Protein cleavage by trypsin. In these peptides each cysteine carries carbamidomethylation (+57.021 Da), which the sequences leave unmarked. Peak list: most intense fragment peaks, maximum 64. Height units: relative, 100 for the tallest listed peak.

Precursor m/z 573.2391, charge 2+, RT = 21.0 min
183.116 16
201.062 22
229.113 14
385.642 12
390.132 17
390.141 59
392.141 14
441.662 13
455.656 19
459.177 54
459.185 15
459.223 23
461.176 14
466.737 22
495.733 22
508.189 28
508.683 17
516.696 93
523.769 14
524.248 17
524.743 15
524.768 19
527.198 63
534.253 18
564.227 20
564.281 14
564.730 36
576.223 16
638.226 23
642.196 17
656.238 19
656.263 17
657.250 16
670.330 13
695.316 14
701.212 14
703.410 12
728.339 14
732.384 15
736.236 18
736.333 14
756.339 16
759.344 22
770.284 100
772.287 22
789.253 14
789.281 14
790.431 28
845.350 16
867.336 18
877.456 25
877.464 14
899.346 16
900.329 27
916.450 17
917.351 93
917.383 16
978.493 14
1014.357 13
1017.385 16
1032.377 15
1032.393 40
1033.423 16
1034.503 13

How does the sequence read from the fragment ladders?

Precursor: m/z 573.2391; charge: 2+; neutral mass: 1144.464 Da.

y ladder, read from the C-terminal end, beginning with water plus a proton (19.018):
y ion 390.141: +371.123 = a gap, not read here
y ion 527.198: +137.057 = H
y ion 656.238: +129.040 = E
y ion 770.284: +114.046 = N
y ion 917.351: +147.067 = F
y ion 1032.377: +115.026 = D
Last y ion to MH+: 113.09 = L/I

From these steps alone: LDFNEH(371.123 Da). Each L may be isoleucine.

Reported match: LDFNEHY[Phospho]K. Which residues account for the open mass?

371.123 = Y[Phospho]K (calculated 371.125)
Its calculated mass is 1144.459 Da, and the precursor gives 1144.464.

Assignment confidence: confident, 99%
Marked peaks: 390.141 y2, 527.198 y3, 656.238 y4, 770.284 y5, 385.642 y5 2+, 917.351 y6, 459.185 y6 2+, 1032.377 y7, 516.696 y7 2+, 756.339 b6, 638.226 y4-H2O, 899.346 y6-H2O, 900.329 y6-NH3, 1014.357 y7-H2O, 508.189 y7-NH3 2+, 728.339 a6, 524.248 prec-H3PO4 2+, 564.227 prec-H2O 2+, 564.730 prec-NH3 2+